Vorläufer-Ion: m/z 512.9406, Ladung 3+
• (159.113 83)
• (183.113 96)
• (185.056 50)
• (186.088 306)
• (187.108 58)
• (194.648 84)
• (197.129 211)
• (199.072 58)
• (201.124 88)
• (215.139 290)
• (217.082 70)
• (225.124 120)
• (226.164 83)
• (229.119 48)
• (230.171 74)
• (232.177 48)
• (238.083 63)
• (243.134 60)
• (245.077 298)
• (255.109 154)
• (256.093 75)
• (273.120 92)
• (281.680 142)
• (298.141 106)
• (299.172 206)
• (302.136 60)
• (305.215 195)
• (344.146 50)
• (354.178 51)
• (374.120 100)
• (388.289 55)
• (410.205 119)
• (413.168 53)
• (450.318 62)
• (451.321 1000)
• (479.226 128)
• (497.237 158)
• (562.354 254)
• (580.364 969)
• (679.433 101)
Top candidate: EIGQSVDEVEK[TMTpro] [fair, 75%]; alternatively something else [speculative, 25%]
Neutral mass: 1535.800 Da
Peak assignments: 159.113 (internal SV-CO), 186.088 (internal GQ), 187.108 (internal SV), 201.124 (internal EV-CO), 215.139 (a2), 217.082 (internal DE-CO), 225.124 (b2-H2O), 226.164 (y1++), 229.119 (internal EV), 243.134 (b2), 245.077 (internal DE), 255.109 (internal GQS-H2O), 273.120 (internal GQS), 281.680 (y2-H2O++), 299.172 (internal IGQ), 302.136 (internal SVD), 305.215 (intact tag), 344.146 (internal VDE), 410.205 (b4-H2O), 451.321 (y1), 497.237 (b5-H2O), 562.354 (y2-H2O), 580.364 (y2), 679.433 (y3)

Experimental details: Species sampled: Mus musculus. The study asks whether chronic fluoxetine treatment in young adulthood changes the synaptic proteome of the cerebral cortex in the Ts65Dn Down syndrome mouse model compared with euploid littermates. Male trisomic and euploid mice received fluoxetine or water from 28 to 88 days of age (4 per group), and synaptic fractions were compared by multiplexed quantitative proteomics. Conditions of this sample: strain: Ts65Dn x B6C3F1 offspring; material: cerebral cortex synaptic fraction; extract: Triton-insoluble synaptic fraction. Digestion protease: trypsin. The spectra were recorded on Orbitrap Fusion.